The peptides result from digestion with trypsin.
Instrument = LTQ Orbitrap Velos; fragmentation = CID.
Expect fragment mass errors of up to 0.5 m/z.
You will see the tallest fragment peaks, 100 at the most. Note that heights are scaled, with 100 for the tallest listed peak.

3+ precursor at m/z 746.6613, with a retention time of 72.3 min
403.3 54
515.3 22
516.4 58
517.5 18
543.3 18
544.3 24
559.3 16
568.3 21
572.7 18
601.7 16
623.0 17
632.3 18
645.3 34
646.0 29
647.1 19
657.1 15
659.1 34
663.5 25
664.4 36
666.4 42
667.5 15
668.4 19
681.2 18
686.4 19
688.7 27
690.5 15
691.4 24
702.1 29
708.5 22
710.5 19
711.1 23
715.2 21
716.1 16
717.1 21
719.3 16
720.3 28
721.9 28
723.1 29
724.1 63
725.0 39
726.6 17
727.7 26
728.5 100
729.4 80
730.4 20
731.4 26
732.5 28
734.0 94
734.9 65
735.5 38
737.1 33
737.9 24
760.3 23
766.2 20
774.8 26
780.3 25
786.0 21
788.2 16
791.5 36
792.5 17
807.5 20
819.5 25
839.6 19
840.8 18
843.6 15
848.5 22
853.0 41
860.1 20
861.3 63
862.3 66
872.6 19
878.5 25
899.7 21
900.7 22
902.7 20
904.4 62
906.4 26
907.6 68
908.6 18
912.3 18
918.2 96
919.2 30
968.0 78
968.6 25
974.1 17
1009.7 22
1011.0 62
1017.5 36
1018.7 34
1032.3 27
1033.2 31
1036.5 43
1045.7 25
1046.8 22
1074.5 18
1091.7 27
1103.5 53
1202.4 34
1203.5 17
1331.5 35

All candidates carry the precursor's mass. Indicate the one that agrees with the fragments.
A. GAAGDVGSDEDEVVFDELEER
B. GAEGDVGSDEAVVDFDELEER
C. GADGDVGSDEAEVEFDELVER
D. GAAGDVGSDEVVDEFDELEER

C, i.e. GADGDVGSDEAEVEFDELVER. Ion types: b and y; matched: 8 for A, 2 for B, 19 for C and 2 for D.

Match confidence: 0.99
Fragment annotation: 403.3 y3, 515.3 b6, 516.4 y4, 517.5 y4 iso1, 544.3 a7, 601.7 b13++, 645.3 y5, 666.4 b14++, 668.4 y11++, 853.0 b17-H2O++, 862.3 b17++ or y15++, 907.6 y7, 908.6 y7 iso1, 918.2 b18++, 968.0 b19++, 1036.5 y8, 1103.5 b12, 1202.4 b13, 1203.5 b13 iso1, 1331.5 b14